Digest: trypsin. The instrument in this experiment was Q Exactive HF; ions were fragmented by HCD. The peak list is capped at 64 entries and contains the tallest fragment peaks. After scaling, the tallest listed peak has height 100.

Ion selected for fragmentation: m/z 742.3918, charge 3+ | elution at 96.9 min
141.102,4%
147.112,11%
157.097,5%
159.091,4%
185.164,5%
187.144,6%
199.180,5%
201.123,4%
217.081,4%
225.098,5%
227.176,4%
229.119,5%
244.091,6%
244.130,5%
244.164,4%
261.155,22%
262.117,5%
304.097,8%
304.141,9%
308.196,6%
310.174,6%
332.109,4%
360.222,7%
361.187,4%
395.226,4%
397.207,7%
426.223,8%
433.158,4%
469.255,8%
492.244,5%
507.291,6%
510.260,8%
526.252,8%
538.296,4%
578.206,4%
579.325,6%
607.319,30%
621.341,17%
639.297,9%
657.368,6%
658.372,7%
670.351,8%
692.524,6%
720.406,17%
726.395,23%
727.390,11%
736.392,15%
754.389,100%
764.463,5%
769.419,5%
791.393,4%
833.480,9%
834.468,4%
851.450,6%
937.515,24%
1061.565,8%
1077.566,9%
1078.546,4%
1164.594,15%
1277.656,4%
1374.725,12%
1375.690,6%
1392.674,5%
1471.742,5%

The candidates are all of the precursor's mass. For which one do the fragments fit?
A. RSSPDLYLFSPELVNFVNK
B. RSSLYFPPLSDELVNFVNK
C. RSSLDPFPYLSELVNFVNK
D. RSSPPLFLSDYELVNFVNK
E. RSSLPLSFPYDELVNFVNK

The answer is RSSLYFPPLSDELVNFVNK, option B.

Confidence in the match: secure, 99%
Fragment annotation:
ion	m/z
y1	147.11
y2	261.16
y3	360.22
y4	507.29
y5	621.34
y6	720.41
y7	833.48
y9	1077.57
y10	1164.59
y11	1277.66
y12	1374.73
y13++	736.39
b5	607.32
b6	754.39
b7	851.45
b7++	426.22
b9	1061.57
b12	1392.67
y2-NH3	244.13
y13-H2O++	727.39
a5	579.33
a6	726.40
int SL	201.12
int NF	262.12
int PPL	308.20
int SDE	332.11
int VNF	361.19
int PPLS	395.23
int PPLSDE	639.30